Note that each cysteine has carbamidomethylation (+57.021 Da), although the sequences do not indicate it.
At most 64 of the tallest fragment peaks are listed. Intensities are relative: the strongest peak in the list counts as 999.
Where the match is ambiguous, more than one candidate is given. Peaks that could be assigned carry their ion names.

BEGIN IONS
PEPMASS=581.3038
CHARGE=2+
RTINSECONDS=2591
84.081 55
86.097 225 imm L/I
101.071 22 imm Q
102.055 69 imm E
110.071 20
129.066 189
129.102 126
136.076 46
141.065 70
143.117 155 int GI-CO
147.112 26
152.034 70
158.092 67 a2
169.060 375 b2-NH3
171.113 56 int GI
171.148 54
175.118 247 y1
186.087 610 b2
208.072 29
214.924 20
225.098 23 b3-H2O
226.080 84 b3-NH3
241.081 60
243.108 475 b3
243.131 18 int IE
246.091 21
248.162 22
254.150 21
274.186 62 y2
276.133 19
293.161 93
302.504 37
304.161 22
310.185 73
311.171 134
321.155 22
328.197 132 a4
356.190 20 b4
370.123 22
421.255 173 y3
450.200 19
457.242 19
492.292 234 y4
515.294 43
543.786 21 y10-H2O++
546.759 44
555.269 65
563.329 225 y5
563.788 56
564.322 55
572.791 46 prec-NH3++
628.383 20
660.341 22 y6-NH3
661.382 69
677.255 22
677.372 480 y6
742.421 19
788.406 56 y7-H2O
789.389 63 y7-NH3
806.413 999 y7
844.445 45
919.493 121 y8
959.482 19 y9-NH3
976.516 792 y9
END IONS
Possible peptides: {"GQGIENAAFVR": "99%"}
PTMs: none
Theoretical neutral mass: 1160.5938 Da
Error: -0.7 ppm
Matched intensity: 77%
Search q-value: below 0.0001
Species: Nasonia vitripennis
Observed mass: 1160.593 Da

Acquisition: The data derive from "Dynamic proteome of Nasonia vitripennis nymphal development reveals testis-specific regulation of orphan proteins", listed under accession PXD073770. The sample was obtained from Nasonia vitripennis. Peptides were generated by digestion with trypsin. Acquisition instrument: Q Exactive HF.